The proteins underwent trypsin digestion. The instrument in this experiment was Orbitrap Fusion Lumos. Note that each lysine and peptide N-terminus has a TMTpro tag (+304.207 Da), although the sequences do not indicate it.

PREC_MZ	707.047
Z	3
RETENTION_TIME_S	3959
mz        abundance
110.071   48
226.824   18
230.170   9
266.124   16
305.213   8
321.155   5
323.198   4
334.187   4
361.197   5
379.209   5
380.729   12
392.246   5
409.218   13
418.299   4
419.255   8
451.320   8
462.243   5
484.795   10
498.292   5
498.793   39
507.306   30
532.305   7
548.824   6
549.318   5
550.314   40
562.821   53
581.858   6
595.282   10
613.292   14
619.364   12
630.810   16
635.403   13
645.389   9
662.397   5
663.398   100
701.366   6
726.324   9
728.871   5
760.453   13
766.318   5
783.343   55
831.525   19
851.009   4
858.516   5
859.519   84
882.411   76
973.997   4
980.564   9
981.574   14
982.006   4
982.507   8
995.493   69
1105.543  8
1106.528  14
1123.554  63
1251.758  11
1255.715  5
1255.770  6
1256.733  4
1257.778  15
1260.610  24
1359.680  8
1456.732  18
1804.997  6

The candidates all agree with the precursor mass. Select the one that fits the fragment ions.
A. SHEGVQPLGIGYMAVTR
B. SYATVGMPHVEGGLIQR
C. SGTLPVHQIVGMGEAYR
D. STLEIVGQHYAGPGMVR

It's C: SGTLPVHQIVGMGEAYR.

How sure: 99%
Ion assignments: b(4) at 663.398, b(6) at 859.519, y(8) at 882.411, y(9) at 995.493, y(10) at 1123.554, y(7) at 783.343, b(8)^2+ at 562.821, Imm-H at 110.071, b(3) at 550.314, b(7)^2+ at 498.793, y(11) at 1260.610, a(6) at 831.525, y(13) at 1456.732, internal HQ at 266.124, y(11)^2+ at 630.810, y(10)-NH3 at 1106.528, y(3) at 409.218, b(5) at 760.453, a(4) at 635.403, b(9)^2+ at 619.364, y(5) at 595.282, y(6) at 726.324, b(4)-H2O at 645.389, y(12) at 1359.680, tag ion at 305.213, y(10)-H2O at 1105.543, b(3)-H2O at 532.305, precursor-NH3^3+ at 701.366, y(2)-NH3 at 321.155, y(13)^2+ at 728.871, internal HQI at 379.209, y(7)-NH3 at 766.318, internal PVHQ at 462.243, b(1) at 392.246, internal PVH at 334.187